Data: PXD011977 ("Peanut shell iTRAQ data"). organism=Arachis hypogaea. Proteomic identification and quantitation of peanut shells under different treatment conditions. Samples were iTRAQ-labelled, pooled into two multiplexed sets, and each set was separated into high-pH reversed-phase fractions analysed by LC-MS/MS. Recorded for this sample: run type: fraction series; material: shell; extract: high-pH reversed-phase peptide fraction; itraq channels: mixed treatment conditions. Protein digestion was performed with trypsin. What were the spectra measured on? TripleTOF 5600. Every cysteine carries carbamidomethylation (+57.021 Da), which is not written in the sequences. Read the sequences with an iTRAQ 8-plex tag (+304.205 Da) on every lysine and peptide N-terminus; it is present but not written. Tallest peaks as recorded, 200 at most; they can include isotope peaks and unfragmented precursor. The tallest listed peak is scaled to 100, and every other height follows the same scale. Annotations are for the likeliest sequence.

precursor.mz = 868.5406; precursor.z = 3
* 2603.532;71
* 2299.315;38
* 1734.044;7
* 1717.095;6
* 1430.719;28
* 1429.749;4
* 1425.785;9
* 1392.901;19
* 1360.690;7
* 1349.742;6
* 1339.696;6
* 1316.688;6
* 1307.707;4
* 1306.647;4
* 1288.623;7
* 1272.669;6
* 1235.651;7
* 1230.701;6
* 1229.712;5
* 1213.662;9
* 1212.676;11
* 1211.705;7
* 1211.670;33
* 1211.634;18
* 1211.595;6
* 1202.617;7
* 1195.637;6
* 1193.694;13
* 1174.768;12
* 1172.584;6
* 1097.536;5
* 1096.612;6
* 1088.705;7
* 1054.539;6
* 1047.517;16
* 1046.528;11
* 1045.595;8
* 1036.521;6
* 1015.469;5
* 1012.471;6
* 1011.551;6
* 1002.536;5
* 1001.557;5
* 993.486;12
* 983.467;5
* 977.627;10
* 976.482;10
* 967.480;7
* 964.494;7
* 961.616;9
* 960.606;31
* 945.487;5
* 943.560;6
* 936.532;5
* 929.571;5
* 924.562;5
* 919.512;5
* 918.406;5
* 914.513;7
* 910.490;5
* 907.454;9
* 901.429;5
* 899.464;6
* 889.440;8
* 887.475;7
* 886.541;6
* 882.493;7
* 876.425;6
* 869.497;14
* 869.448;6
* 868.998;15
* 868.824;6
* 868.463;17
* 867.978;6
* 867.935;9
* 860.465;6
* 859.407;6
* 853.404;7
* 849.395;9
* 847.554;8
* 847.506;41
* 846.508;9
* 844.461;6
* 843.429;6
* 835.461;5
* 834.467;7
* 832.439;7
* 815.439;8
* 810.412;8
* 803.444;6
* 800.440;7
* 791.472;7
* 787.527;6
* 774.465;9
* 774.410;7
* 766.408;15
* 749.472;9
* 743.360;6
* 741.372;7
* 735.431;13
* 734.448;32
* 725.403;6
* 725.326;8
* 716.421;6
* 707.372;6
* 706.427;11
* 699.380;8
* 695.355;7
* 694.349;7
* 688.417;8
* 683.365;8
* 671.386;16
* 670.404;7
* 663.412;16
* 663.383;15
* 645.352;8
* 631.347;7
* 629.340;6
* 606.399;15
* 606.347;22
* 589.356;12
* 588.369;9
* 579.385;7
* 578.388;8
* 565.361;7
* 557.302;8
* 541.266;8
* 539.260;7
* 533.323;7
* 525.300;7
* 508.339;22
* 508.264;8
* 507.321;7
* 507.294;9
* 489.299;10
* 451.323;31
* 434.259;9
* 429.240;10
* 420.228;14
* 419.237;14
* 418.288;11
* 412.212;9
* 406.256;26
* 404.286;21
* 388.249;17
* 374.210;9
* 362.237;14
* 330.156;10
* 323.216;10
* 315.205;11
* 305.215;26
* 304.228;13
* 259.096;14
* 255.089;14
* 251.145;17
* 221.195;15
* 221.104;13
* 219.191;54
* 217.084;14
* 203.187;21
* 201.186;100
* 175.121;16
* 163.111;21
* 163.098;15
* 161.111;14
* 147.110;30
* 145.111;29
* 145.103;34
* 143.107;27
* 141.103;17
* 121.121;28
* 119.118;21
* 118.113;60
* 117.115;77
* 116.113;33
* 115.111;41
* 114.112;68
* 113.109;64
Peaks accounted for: y1 (451.323) | y2 (508.339) | y4 (800.440) | y5 (887.475) | y8 (1211.670) | b1 (406.256) | b5 (734.448) | b6 (847.506) | b7 (960.606) | b8 (1392.901) | b11 (1717.095) | y7-H2O (1096.612) | b2-H2O (489.299) | b3-H2O (588.369) | b5-H2O (716.421) | a3 (578.388) | cleaved tag (305.215) | reporter ion (113.109) | reporter ion (114.112) | reporter ion (115.111) | reporter ion (116.113) | reporter ion (117.115) | reporter ion (118.113) | reporter ion (119.118) | reporter ion (121.121) | b7 M+1 (961.616) | y8 M+1 (1212.676)
Possible sequences:
* TTVGALLKPLNSEYGK, probability 90%
Modified residues: only the fixed ones
Error: +20.6 ppm
Explained intensity: 30%
Bonds covered: 9 of 15